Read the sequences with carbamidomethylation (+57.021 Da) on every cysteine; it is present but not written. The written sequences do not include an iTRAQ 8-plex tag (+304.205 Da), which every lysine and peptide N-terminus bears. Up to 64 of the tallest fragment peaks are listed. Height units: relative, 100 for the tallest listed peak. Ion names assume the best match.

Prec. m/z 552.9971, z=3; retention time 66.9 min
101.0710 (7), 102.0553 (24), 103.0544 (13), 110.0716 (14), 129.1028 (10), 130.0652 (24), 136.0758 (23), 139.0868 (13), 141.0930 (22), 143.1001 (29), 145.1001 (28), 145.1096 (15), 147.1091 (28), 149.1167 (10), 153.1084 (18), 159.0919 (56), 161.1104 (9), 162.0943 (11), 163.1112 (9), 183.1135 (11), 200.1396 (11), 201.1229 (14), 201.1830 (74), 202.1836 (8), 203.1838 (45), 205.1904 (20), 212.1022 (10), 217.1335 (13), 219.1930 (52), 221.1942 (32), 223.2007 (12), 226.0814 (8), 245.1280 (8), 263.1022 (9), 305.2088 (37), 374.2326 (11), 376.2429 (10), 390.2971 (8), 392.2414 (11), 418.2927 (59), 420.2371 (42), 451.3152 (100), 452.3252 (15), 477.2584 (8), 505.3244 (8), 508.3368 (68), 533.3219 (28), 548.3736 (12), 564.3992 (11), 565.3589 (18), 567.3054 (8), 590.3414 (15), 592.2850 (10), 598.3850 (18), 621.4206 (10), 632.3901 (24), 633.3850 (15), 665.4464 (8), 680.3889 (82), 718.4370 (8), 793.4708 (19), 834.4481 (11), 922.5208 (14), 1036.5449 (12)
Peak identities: {"y1": 451.3152, "b3": 680.3889, "y2": 508.3368, "b1": 418.2927, "cleaved tag": 305.2088, "Imm-E": 102.0553, "b4": 793.4708, "b2": 565.3589, "b5": 922.5208, "b6": 1036.5449, "y3": 621.4206, "a1": 390.2971, "y4-17": 718.4370}
Interpretation: IFDLENLGK
How sure: 0.99
PTMs: only the fixed ones | Explained intensity: 33% | Backbone bonds with an ion: 8 of 8 | Observed mass: 1655.969 Da

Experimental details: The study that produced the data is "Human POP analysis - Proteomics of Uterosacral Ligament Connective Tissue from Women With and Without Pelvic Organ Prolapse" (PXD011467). Sample source (organism): Homo sapiens. Sample conditions: material: uterosacral ligament connective tissue. Digestion protease: trypsin. The mass spectrometer used for acquisition was Q Exactive.